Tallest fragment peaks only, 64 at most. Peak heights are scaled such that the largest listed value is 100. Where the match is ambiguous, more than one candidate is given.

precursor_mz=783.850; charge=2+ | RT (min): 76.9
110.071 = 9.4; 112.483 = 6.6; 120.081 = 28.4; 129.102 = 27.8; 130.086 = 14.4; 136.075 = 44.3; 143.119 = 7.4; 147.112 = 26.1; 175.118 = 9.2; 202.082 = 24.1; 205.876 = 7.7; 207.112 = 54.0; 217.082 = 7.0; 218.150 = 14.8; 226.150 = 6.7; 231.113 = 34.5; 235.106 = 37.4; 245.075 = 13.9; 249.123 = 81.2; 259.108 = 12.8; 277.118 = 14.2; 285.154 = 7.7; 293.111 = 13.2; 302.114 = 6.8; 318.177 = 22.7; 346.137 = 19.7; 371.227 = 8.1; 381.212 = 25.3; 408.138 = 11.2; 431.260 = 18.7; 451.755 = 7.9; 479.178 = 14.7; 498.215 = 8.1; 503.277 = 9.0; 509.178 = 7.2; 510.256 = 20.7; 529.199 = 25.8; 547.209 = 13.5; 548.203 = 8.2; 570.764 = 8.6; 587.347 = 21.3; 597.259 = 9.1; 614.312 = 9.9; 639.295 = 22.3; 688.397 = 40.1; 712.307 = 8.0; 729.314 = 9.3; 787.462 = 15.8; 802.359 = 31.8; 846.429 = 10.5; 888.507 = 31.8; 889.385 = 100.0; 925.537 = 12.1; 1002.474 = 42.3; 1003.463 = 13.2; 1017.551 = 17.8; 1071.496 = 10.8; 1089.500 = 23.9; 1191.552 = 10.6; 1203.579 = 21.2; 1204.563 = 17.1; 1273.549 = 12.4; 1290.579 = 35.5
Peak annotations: 147.112: y1+; 218.150: y2+; 381.212: y3+; 510.256: y4+; 639.295: y5+; 802.359: y6+; 889.385: y7+; 1002.474: y8+; 1089.500: y9+; 1290.579: y11+; 277.118: b2+; 129.102: y1-H2O+; 130.086: y1-NH3+; 1071.496: y9-H2O+; 1273.549: y11-NH3+; 259.108: b2-H2O+; 346.137: b3-H2O+; 547.209: b5-H2O+; 548.203: b5-NH3+; 249.123: a2+; 202.082: internal SN; 207.112: internal FS-CO; 235.106: internal FS; 293.111: internal YE; 120.081: immonium F; 136.075: immonium Y
Plausible peptides:
#1 EFSNSLSYEEYAK (almost certain, 99%)
Elemental formula: C70H99N15O26
Matched intensity: 60%
Bonds covered: 10 of 12
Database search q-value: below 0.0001
Order taken from the database: E1-F2, S3-N4

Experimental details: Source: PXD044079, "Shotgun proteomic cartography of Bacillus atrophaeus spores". The sample comes from Bacillus atrophaeus ATCC 9372. Experimental condition: strain: ATCC 9372; material: spores; extract: SDS-PAGE single band, trypsin digest. enzyme=trypsin. Mass spectrometer: Q Exactive HF.